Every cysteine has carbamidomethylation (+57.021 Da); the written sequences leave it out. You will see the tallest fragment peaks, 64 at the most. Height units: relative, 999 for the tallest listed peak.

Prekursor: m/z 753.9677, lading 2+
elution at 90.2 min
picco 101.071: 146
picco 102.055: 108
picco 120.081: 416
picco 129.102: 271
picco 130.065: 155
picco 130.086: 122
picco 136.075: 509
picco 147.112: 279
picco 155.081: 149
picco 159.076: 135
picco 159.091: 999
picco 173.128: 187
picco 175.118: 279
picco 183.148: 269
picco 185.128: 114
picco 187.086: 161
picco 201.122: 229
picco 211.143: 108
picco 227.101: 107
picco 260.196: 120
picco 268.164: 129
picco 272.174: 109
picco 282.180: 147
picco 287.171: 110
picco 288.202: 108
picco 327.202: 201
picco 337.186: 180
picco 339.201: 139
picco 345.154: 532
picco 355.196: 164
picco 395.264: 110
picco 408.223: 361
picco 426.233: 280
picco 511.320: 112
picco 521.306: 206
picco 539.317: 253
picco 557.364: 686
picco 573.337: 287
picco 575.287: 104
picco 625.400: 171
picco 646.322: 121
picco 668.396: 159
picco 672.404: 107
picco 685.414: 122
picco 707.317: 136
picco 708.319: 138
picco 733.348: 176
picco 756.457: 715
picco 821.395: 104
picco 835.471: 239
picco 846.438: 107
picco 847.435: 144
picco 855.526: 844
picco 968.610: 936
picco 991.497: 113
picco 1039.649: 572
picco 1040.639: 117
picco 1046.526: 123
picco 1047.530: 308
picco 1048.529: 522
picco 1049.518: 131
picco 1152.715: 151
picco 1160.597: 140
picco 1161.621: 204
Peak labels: 147.112 (y1 +K); 260.196 (y2 +L); 557.364 (y5 +PSL); 756.457 (y7 +AQ); 855.526 (y8 +V); 968.610 (y9 +L); 1039.649 (y10 +A); 625.400 (y12++ +PL); 201.122 (b2 +LS); 355.196 (b4 +GP); 539.317 (b6 +LA); 129.102 (y1-H2O); 130.086 (y1-NH3); 668.396 (y6-NH3); 511.320 (y10-H2O++); 337.186 (b4-H2O); 521.306 (b6-H2O); 173.128 (a2); 327.202 (a4); 268.164 (int. GPL); 282.180 (int. PLA); 339.201 (int. GPLA); 395.264 (int. PLAL); 426.233 (int. QPSL); 101.071 (Q immonium)
Peptide: LSGPLALVAQPSLLK, 0.99
Formula: C70H123N17O19
Monoisotopic mass: 1505.9181 Da
Precursor mass error: +1.8 ppm
Explained intensity: 47%
Bond coverage: 10 of 14
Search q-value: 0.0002
From protein: SM/Sec1-family protein (Mp_4g15500, A0AAF6BA78)
Neutral mass: 1505.921 Da
Order not fixed by the main ion series: L1-S2, A9-Q10, P11-L13

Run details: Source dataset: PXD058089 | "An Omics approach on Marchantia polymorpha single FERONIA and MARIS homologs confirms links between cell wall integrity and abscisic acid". This one is from Marchantia polymorpha. Recorded for this sample: run type: fraction series; material: thallus with rhizoids; pooled conditions: Tak-1, Tak-2, Mpfer-1, Mpmri-1; extract: strong cation exchange fractionation; fraction: SCX fraction 8. Protein cleavage by trypsin. Recorded with HCD fragmentation (instrument: Q Exactive Plus).